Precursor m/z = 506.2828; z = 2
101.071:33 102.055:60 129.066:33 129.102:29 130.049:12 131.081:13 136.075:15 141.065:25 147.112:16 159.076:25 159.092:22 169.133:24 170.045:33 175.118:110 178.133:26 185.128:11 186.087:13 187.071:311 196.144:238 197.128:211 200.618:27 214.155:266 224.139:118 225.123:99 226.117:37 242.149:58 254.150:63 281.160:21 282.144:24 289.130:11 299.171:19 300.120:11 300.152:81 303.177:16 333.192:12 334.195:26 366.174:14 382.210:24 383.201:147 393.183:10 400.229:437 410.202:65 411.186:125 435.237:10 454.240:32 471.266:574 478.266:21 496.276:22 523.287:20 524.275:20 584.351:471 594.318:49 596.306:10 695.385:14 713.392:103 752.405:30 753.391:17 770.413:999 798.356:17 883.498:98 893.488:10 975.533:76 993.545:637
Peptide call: QIGEIAPQR
Confidence in the match: 99%
Competing matches: n/a
Elemental formula: C43H74N14O14
Error: +0.2 ppm
Intensity explained: 71%
Residues the ladder does not order: none
Matched peaks:
101.071 33 a1
102.055 60 immonium E
129.066 33 unknown
129.102 29 unknown
130.049 12 unknown
131.081 13 unknown
136.075 15 unknown
141.065 25 unknown
147.112 16 unknown
159.076 25 int GE-28
159.092 22 unknown
169.133 24 unknown
170.045 33 unknown
175.118 110 y1
178.133 26 unknown
185.128 11 int IA
186.087 13 unknown
187.071 311 int GE
196.144 238 unknown
197.128 211 unknown
200.618 27 unknown
214.155 266 a2
224.139 118 b2-18
225.123 99 b2-17
226.117 37 int PQ
242.149 58 b2
254.150 63 unknown
281.160 21 b3-18
282.144 24 b3-17
289.130 11 unknown
299.171 19 b3
300.120 11 unknown
300.152 81 unknown
303.177 16 y2
333.192 12 unknown
334.195 26 unknown
366.174 14 unknown
382.210 24 unknown
383.201 147 y3-17
393.183 10 unknown
400.229 437 y3
410.202 65 b4-18
411.186 125 b4-17
435.237 10 unknown
454.240 32 y4-17
471.266 574 y4
478.266 21 unknown
496.276 22 unknown
523.287 20 b5-18
524.275 20 b5-17
584.351 471 y5
594.318 49 b6-18
596.306 10 unknown
695.385 14 y6-18
713.392 103 y6
752.405 30 y7-18
753.391 17 y7-17
770.413 999 y7
798.356 17 unknown
883.498 98 y8
893.488 10 unknown
975.533 76 unknown
993.545 637 unknown

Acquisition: The proteins had been digested by trypsin. Spectrometer: Orbitrap Fusion Lumos.